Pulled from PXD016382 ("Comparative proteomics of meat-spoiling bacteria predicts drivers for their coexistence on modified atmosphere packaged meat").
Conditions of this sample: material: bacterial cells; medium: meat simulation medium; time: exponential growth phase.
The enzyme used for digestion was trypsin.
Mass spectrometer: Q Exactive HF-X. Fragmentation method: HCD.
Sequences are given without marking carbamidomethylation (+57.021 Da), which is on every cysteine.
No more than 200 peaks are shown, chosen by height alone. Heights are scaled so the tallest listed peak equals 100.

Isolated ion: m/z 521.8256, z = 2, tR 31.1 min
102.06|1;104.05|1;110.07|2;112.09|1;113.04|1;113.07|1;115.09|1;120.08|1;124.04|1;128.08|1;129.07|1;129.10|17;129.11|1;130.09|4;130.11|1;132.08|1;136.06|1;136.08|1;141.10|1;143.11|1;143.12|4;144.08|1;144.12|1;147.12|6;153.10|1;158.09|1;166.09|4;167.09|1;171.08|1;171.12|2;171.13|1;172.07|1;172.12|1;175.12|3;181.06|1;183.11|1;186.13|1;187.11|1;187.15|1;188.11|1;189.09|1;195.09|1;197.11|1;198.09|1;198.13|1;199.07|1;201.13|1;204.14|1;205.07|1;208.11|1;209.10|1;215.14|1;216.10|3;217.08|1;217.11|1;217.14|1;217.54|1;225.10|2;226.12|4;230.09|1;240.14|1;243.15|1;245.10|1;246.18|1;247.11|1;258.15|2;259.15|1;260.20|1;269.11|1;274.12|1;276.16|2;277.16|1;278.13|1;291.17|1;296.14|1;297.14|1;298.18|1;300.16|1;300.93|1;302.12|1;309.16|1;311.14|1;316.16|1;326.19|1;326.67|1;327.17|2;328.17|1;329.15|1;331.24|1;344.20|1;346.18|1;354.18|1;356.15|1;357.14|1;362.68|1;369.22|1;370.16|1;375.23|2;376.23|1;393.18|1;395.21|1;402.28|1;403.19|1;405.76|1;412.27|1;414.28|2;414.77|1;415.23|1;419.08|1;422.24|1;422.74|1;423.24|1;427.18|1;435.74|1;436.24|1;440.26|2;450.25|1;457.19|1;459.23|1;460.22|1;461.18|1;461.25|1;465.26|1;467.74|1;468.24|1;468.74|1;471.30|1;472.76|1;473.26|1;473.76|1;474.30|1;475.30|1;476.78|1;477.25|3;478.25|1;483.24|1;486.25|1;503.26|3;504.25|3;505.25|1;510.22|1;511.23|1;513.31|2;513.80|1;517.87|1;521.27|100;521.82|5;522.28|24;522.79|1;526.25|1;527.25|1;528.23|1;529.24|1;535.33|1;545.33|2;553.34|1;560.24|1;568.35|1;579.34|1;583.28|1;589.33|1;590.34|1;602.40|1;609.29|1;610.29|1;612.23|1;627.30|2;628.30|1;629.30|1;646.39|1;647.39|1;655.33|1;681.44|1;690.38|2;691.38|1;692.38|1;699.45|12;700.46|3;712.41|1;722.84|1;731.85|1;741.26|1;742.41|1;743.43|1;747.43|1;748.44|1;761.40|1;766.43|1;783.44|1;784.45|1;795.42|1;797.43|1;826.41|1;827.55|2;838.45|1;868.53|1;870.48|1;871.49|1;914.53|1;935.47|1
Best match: TNKPSIAAIK (0.99)
Modifications: none
Monoisotopic mass: 1041.6182 Da
Explained intensity: 22%
Cleavages seen: 8 of 9
Protein: Ribonuclease HII (rnhB, A0A1D2LY78)
Residues: 2-11
Measured neutral mass: 1041.637 Da
Ion assignments: 129.10 (y1-H2O), 699.45 (y7), 147.12 (y1), 521.82 (prec++), 130.09 (y1-NH3), 700.46 (y7 isotope), 216.10 (b2), 440.26 (b9-NH3++), 327.17 (b3-NH3), 827.55 (y8), 414.28 (y8++), 513.31 (prec-NH3++), 199.07 (b2-NH3), 331.24 (y3), 130.11 (y1-H2O isotope), 402.28 (y4), 783.44 (b8), 260.20 (y2), 369.22 (int(PSIA)), 344.20 (b3), 602.40 (y6), 188.11 (a2), 681.44 (y7-H2O), 198.09 (b2-H2O), 217.11 (b2 isotope), 326.19 (b3-H2O), 298.18 (int(PSI)), 712.41 (b7), 784.45 (b8 isotope), 405.76 (y8-NH3++), 471.30 (y9++)